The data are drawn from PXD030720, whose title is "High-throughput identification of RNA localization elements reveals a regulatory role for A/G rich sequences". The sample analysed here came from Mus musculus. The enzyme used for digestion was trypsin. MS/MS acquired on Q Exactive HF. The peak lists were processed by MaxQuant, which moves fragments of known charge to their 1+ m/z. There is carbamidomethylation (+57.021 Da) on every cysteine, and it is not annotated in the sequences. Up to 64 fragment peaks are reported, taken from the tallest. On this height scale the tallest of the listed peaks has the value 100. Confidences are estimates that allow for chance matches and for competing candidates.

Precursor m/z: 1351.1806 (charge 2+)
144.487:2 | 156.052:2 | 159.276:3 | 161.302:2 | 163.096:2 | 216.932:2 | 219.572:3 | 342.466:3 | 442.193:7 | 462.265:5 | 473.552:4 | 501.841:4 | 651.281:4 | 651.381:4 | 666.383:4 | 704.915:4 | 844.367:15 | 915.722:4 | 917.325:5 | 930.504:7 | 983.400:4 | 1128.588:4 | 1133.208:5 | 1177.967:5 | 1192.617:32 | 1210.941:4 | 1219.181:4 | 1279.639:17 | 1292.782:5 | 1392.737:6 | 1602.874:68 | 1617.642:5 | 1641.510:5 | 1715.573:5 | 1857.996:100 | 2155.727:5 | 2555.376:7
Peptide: SSDPTQDLPGTPLLSPSSSTSALSVTR [60%]; else another sequence or form [40%]
Assignments:
462.265  y4
1192.617  y12
1279.639  y13
1392.737  y14
1602.874  y16
1857.996  y19
844.367  b8
442.193  int(DPTQ)